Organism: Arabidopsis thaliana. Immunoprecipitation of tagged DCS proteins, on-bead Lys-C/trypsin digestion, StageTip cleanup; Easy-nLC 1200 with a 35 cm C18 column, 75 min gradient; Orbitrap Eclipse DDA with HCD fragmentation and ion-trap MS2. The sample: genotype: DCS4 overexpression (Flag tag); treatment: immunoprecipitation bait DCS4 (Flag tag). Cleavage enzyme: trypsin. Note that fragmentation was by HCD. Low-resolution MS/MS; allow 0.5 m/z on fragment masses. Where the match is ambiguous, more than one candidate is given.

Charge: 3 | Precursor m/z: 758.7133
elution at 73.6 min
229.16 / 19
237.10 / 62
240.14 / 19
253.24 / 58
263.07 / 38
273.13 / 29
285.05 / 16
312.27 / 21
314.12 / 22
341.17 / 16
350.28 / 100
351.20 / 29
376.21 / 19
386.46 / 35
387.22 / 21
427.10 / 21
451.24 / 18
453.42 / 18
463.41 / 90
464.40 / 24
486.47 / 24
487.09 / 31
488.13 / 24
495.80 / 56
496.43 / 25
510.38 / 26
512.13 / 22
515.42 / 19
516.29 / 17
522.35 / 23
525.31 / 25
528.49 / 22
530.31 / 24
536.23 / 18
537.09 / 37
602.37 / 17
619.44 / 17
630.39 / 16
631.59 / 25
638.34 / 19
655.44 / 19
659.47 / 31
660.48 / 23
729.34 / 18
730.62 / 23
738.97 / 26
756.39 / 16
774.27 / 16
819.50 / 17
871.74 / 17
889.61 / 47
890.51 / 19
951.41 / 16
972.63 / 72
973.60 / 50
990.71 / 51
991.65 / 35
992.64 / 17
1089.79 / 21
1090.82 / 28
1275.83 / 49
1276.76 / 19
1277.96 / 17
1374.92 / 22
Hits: {"VHILPVDDTVEGVTGNLFDAY": 0.99}
Chemical formula: C103H156N24O34; Mass error: -1.5 ppm; Matched intensity: 49%; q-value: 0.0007; Peptide ends: one end was not made by the enzyme; Residues the ladder does not order: V1-H2, P5-V6, E11-G12, T14-L17, F18-D19, A20-Y21
Peak annotations: 237.10 -> b(2)+, 253.24 -> y(2)+, 350.28 -> b(3)+, 351.20 -> b(3)+ isotope, 463.41 -> b(4)+, 464.40 -> b(4)+ isotope, 495.80 -> b(9)++, 515.42 -> y(4)+, 638.34 -> b(12)++, 659.47 -> b(6)+, 871.74 -> b(17)-H2O++, 889.61 -> b(8)+, 890.51 -> b(8)+ isotope, 972.63 -> b(9)-H2O+, 973.60 -> b(9)-H2O+ isotope, 990.71 -> b(9)+, 991.65 -> b(9)+ isotope, 1089.79 -> b(10)+, 1275.83 -> b(12)+, 1276.76 -> b(12)+ isotope, 1374.92 -> b(13)+